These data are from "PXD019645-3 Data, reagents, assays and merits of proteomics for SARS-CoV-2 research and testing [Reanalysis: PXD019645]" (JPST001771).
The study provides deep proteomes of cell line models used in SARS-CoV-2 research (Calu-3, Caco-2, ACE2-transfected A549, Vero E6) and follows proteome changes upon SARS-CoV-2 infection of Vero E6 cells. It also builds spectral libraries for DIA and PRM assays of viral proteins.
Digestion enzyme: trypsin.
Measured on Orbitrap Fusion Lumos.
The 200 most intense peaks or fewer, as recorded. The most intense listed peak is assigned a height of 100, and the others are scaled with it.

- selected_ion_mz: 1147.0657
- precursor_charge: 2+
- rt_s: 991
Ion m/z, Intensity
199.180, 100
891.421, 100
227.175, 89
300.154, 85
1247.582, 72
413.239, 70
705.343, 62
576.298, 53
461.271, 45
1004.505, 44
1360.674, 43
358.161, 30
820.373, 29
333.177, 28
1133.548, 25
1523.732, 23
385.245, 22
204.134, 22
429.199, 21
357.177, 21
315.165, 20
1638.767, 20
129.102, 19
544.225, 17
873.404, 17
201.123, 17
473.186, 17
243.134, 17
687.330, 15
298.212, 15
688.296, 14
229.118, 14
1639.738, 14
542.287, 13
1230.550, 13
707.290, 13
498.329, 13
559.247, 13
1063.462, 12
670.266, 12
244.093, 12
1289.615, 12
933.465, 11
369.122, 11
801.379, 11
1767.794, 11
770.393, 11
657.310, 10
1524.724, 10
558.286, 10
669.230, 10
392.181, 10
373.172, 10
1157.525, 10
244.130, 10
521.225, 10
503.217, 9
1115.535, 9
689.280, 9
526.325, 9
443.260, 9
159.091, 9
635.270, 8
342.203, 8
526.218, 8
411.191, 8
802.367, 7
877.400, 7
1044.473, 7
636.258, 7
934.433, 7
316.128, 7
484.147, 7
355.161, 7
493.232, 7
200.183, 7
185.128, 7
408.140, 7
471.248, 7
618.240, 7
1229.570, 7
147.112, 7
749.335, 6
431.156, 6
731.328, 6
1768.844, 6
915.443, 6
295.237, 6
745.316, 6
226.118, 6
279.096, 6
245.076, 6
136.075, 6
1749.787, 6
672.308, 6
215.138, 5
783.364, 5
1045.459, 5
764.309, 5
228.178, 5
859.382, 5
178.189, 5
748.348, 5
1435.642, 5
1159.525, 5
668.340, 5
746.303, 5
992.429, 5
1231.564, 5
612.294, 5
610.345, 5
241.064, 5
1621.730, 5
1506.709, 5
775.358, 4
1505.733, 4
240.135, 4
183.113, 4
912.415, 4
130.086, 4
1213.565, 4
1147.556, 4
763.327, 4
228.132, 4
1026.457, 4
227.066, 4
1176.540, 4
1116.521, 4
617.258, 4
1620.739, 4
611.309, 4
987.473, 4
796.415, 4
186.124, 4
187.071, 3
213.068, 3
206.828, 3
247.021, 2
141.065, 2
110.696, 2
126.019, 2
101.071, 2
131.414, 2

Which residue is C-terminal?
Lysine, i.e. K.

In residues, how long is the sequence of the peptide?
Residues: 19.

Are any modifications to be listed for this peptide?
No, none.

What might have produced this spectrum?
* ILADLEDYLNELWEDKEGK: secure

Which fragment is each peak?
m/z 199.180: a2
m/z 891.421: y7
m/z 227.175: b2
m/z 300.154: int LAD
m/z 1247.582: y10
m/z 413.239: b4
m/z 705.343: y6
m/z 576.298: y5
m/z 461.271: y4
m/z 1004.505: y8
m/z 1360.674: y11
m/z 358.161: int DLE
m/z 333.177: y3
m/z 1133.548: y9
m/z 1523.732: y12
m/z 385.245: a4
m/z 204.134: y2
m/z 429.199: int ADLE
m/z 357.177: int LNE
m/z 315.165: y3-H2O
m/z 1638.767: y13
m/z 129.102: y1-H2O
m/z 873.404: y7-H2O
m/z 201.123: int DL-CO
m/z 473.186: int DLED
m/z 243.134: int LE
m/z 687.330: y6-H2O
m/z 298.212: b3
m/z 229.118: int DL
m/z 498.329: a5
m/z 559.247: int WEDK
m/z 244.093: int NE
m/z 1289.615: b11
m/z 1767.794: y14
m/z 770.393: b7
m/z 1524.724: y12 isotope
m/z 558.286: y5-H2O
m/z 392.181: int DYL
m/z 373.172: int EDK
m/z 244.130: int DK
m/z 521.225: int LEDY
m/z 1115.535: y9-H2O
m/z 526.325: b5
m/z 443.260: y4-H2O
m/z 159.091: imm W
m/z 316.128: int WE
m/z 355.161: int EDK-H2O
m/z 200.183: a2 isotope
m/z 185.128: int LA
m/z 408.140: int EDY
m/z 1229.570: y10-H2O
m/z 147.112: y1
m/z 431.156: int WED
m/z 915.443: b8-H2O
m/z 279.096: int DY
m/z 245.076: int ED
m/z 136.075: imm Y
m/z 1749.787: y14-H2O
m/z 215.138: int LE-CO
m/z 228.178: b2 isotope
m/z 1621.730: y13-NH3
m/z 1506.709: y12-NH3
m/z 1505.733: y12-H2O
m/z 130.086: y1-NH3
m/z 228.132: int LN
m/z 227.066: int ED-H2O
m/z 1116.521: y9-NH3
m/z 1620.739: y13-H2O
m/z 987.473: y8-NH3
m/z 186.124: y2-H2O
m/z 187.071: int AD

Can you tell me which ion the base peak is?
The peak at m/z 199.180 comes from a2, that is, the first 2 residues (IL), charge 1+, minus CO.

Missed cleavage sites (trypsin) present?
1 left uncut: after K16.

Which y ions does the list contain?
y1, y2, y3, y4, y5, y6, y7, y8, y9, y10, y11, y12, y13 and y14.